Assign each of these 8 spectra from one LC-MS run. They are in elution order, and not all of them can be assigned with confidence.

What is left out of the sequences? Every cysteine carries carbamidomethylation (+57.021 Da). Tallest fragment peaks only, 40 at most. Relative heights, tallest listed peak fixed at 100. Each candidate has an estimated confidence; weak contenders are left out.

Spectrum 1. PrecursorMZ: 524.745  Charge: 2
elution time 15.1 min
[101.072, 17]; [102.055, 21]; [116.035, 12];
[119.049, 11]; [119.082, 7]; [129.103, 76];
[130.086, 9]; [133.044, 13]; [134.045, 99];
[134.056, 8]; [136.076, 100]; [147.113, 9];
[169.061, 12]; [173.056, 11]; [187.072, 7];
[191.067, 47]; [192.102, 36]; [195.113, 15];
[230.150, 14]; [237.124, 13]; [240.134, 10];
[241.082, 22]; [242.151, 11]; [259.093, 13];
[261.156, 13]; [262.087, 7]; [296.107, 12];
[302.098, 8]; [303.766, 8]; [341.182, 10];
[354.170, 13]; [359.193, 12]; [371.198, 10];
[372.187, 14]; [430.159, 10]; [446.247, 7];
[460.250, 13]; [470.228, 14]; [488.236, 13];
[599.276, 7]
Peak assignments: no assignments
Peptide candidates: unassigned

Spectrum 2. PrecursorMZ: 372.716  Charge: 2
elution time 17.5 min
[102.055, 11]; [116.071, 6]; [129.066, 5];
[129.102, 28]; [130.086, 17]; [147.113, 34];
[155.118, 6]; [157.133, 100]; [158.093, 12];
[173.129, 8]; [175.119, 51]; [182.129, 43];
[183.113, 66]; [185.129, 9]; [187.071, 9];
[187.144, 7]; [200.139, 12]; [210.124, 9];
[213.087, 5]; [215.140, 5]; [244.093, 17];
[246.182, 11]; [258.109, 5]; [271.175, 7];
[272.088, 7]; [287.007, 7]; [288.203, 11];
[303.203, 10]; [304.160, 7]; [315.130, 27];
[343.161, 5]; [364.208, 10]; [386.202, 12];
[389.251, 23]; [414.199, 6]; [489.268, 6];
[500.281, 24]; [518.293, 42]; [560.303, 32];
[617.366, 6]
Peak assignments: 147.11 is y1 +K | 246.18 is y2 +V | 303.20 is y3 +G | 489.27 is y5 +DA | 560.30 is y6 +A | 185.13 is b2 +AI | 129.10 is y1-H2O | 130.09 is y1-NH3 | 157.13 is a2 | 364.21 is p-NH3++ | 244.09 is int. DAG | 258.11 is int. ADA | 315.13 is int. ADAG | 343.16 is int. DAGV
Peptide candidates:
* AIADAGVK (0.80)

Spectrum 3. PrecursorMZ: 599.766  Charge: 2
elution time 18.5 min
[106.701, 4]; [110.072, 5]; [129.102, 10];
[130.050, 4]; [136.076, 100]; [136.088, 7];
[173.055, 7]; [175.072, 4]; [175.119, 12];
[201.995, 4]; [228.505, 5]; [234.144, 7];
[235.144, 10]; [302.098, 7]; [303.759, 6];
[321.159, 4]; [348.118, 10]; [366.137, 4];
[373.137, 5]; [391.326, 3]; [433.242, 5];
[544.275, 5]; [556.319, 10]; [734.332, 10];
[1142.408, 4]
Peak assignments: no assignments
Peptide candidates: not identified

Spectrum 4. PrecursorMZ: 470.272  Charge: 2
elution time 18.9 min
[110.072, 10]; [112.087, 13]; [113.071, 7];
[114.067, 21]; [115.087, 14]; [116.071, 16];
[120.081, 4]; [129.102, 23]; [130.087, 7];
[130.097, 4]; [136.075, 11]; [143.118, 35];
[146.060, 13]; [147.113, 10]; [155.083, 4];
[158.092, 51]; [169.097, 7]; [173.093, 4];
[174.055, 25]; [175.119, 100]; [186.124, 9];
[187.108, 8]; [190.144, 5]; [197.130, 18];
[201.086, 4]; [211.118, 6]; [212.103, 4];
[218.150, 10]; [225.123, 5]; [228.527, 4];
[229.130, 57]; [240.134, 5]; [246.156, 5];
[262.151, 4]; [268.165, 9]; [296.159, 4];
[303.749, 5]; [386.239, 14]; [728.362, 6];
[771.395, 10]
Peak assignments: no assignments
Peptide candidates: none found

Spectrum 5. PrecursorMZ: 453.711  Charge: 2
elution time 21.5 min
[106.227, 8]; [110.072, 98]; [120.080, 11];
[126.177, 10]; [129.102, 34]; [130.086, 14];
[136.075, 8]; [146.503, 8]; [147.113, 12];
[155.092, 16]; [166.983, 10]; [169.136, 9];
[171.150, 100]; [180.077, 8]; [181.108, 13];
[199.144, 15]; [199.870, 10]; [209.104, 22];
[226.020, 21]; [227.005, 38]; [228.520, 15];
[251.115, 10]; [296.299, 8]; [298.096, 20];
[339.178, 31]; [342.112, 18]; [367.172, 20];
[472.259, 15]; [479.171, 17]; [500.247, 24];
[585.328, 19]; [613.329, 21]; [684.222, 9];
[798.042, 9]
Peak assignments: no assignments
Peptide candidates: no peptide assigned

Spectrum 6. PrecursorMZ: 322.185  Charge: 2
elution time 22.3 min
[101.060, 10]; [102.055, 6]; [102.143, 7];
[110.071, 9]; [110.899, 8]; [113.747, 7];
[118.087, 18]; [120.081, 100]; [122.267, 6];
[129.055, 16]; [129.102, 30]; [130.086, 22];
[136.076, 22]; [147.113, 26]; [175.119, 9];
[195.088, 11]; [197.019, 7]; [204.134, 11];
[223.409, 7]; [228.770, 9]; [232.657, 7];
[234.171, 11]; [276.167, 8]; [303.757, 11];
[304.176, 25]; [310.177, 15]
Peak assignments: no assignments
Peptide candidates: none found

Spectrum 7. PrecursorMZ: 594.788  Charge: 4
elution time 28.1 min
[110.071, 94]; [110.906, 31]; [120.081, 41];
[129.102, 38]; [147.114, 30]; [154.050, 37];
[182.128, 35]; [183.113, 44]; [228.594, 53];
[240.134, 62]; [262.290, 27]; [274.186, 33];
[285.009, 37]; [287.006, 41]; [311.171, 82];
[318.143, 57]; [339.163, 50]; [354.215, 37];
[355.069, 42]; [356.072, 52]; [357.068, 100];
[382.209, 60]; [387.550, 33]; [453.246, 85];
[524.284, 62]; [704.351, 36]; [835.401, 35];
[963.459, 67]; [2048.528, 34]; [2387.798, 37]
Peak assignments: no assignments
Peptide candidates: unidentified

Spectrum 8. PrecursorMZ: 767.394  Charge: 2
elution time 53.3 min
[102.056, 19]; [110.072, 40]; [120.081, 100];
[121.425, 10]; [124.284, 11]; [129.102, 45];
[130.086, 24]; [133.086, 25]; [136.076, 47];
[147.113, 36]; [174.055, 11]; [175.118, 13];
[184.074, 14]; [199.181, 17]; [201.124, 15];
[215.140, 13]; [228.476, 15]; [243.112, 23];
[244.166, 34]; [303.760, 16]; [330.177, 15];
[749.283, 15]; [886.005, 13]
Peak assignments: no assignments
Peptide candidates: no confident match

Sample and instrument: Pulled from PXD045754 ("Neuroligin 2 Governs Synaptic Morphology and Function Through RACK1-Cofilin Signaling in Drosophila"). The sample is from Drosophila melanogaster. The study asks how Drosophila Neuroligin 2 (DNlg2) controls F-actin assembly at the neuromuscular junction. Mass spectrometry was used to find DNlg2-interacting proteins. One experiment used GFP-Trap pull-down of EGFP-tagged DNlg2 against a GFP-only control. The other used GST pull-downs of the extracellular and intracellular DNlg2 fragments incubated with adult fly head lysate. Digestion: trypsin. These are HCD spectra acquired on Q Exactive.